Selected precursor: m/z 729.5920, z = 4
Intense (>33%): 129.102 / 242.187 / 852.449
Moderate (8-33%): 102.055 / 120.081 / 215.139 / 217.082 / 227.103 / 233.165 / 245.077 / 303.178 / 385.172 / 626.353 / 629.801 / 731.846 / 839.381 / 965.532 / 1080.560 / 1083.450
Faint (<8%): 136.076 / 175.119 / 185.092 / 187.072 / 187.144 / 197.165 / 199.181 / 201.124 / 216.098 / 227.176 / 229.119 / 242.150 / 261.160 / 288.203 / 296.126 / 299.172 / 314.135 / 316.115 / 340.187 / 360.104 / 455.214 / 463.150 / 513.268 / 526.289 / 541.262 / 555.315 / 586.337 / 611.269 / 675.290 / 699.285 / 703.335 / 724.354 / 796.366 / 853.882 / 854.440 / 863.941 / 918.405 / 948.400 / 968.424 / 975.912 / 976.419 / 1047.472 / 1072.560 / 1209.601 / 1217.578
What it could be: {"LKPSEAPELDEDEGFGDWSQRPEQR": "confident, 99%"}
Theoretical neutral mass: 2914.3369 Da; Mass error: +0.7 ppm; Matched intensity: 48%; Backbone bonds with an ion: 13 of 24; Source protein: Lymphocyte-specific protein 1 (LSP1, P33241)
Fragment assignments:
102.055  immonium E
120.081  immonium F
175.119  y1
242.187  b2
296.126  PSE-18 internal
303.178  y2
314.135  PSE internal
340.187  PEL internal
360.104  DED internal
385.172  PSEA internal
455.214  PELD internal
555.315  b5
611.269  PSEAPE internal
626.353  b6
629.801  y10^2
699.285  PELDED internal
703.335  y11^2
731.846  y12^2
796.366  y13^2
852.449  b8
853.882  y14^2
918.405  y15^2
965.532  b9
975.912  y16^2
976.419  y16^2 13C
1080.560  b10
1209.601  b11

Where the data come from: Sample organism: Homo sapiens. Sample conditions: clinical group: histologically normal; time: adult; material: B cells; extract: basic reversed-phase peptide fractionation; method: basic reversed-phase fractionation, LTQ Orbitrap Velos; fraction: 17. How were the ions fragmented? By HCD.